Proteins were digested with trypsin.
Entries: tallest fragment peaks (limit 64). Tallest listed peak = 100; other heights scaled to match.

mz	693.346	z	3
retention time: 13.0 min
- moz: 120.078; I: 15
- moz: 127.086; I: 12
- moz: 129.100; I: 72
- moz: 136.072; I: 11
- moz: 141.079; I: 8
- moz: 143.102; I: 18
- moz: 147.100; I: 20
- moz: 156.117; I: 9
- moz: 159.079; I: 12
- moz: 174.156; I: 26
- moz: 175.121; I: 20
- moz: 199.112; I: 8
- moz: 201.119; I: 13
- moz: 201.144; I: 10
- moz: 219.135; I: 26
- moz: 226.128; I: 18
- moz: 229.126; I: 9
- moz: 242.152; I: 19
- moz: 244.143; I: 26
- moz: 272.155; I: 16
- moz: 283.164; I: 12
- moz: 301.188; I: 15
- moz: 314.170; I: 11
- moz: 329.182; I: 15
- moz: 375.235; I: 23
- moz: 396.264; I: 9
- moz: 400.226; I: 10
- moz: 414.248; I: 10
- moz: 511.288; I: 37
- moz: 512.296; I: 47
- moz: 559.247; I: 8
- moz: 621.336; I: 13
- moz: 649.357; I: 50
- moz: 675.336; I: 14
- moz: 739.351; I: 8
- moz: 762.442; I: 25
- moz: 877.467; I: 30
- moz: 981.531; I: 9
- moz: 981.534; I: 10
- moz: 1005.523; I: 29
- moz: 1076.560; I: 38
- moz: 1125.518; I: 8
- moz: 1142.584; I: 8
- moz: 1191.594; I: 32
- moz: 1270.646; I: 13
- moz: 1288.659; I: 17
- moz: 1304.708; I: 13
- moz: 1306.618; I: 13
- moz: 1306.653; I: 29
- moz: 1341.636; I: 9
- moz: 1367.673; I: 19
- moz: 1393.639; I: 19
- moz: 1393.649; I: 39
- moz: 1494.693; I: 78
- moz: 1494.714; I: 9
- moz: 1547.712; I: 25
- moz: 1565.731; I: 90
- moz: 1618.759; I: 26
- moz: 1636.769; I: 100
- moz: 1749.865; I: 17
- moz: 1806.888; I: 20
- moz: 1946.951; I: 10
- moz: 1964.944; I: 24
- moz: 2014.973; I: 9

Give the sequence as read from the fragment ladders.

From precursor m/z 693.346 and charge 3+, the neutral mass comes to 2077.016 Da.

y series, reading in from the C-terminus, initial value water plus a proton (19.018):
y1 175.121: +156.103 = R
y3 375.235: +200.114 = a gap consistent with L/I + S, or T + V
y4 512.296: +137.061 = H
y5 649.357: +137.061 = H
y6 762.442: +113.085 = L/I
y7 877.467: +115.025 = D
y8 1005.523: +128.056 = Q
y9 1076.560: +71.037 = A
y10 1191.594: +115.034 = D
y11 1306.618: +115.024 = D
y12 1393.649: +87.031 = S
y13 1494.693: +101.044 = T
y14 1565.731: +71.038 = A
y15 1636.769: +71.038 = A
y16 1749.865: +113.096 = L/I
y17 1806.888: +57.023 = G
y19 1964.944: +158.056 = a gap consistent with A + S, or G + T
From the last y ion to the intact peptide (MH+): 113.08 = L/I

Putting the steps together: L<gap 158.056>GLAATSDDAQDLHH<gap 200.114>R. This is not a full sequence. L stands for leucine or isoleucine, which have the same mass.

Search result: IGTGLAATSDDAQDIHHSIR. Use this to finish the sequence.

- GT: calculated 158.069, observed 158.056
- SI: calculated 200.116, observed 200.114
Peptide mass: 2077.019 Da (calculated).

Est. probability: 0.99
Fragment annotation: y1 = 175.121; internal GLA = 242.152; a4 = 301.188; b4 = 329.182; y3 = 375.235; y4 = 512.296; y5 = 649.357; y13-NH3^2 = 739.351; y6 = 762.442; y7 = 877.467; y8 = 1005.523; y9 = 1076.560; y10 = 1191.594; y11 = 1306.618; y12 = 1393.649; y13 = 1494.693; y14-H2O = 1547.712; y14 = 1565.731; y15-H2O = 1618.759; y15 = 1636.769; y16 = 1749.865; y17 = 1806.888; y19-H2O = 1946.951; y19 = 1964.944